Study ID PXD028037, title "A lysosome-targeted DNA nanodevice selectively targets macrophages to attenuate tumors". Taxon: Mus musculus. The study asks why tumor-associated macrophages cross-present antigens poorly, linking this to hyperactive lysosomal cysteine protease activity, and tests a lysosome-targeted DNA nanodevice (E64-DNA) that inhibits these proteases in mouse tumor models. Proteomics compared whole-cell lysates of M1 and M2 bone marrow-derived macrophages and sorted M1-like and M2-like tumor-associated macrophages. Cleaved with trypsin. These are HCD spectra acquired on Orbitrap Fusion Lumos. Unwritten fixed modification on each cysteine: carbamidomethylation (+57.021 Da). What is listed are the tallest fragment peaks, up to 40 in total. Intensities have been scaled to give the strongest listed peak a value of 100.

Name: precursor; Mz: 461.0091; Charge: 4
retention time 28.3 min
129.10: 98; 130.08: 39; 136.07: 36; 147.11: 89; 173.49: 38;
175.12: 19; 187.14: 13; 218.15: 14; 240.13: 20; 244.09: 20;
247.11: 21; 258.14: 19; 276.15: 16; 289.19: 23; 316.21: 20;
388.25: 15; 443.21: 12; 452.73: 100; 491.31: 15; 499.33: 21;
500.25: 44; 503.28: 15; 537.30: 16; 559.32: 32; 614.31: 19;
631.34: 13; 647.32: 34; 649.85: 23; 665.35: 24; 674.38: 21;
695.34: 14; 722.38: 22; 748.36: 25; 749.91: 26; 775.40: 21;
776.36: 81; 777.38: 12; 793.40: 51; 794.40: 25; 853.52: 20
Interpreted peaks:
175.12,y(1)
187.14,a(2)
491.31,y(8) 2+
499.33,y(4)
649.85,y(11) 2+
749.91,y(13) 2+
853.52,y(7)
Candidate sequences:
  LTQSLDSDKPKEPVKR [fairly confident]
Modified residues: none | Elemental formula: C79H137N23O27 | Precursor error: +1.0 ppm | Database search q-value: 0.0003 | Source protein: Ras association (RalGDS/AF-6) and pleckstrin homology domains 1 (Raph1, F2Z3U3) | Position in protein: 38-53 | Taxon: Mus musculus | Stretches of unproven order: L1-Q3, S4-L5, D6-D8, P10-E12, P13-K15